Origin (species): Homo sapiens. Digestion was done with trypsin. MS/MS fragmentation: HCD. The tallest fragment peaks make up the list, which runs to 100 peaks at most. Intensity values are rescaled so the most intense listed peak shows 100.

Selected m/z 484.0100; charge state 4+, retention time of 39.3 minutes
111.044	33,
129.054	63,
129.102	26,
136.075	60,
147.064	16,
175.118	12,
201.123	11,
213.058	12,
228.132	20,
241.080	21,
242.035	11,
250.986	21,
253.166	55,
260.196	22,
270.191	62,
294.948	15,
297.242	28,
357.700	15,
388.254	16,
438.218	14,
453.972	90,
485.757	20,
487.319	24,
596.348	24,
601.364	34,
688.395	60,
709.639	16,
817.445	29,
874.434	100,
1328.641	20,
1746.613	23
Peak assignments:
129.10	y(1)-H2O
136.08	imm(Y)
175.12	b(3)-H2O++
228.13	internal-VQ
253.17	b(2)-NH3
260.20	y(2)
270.19	b(2)
388.25	y(3)
487.32	y(4)
596.35	b(5)
601.36	y(5)
688.40	y(6)
874.43	b(7)
Candidates, best first:
* LRPQTYDLQESNVQLK as its M+1 isotope | high, 90%
Elemental formula: C84H138N24O28; Calculated monoisotopic mass: 1931.0112 Da; Backbone bonds with an ion: 8 of 15; Protein's organism: Homo sapiens; Residues whose order the peaks leave open: L1-R2, P3-T5, Y6-D7, L8-E10, L15-K16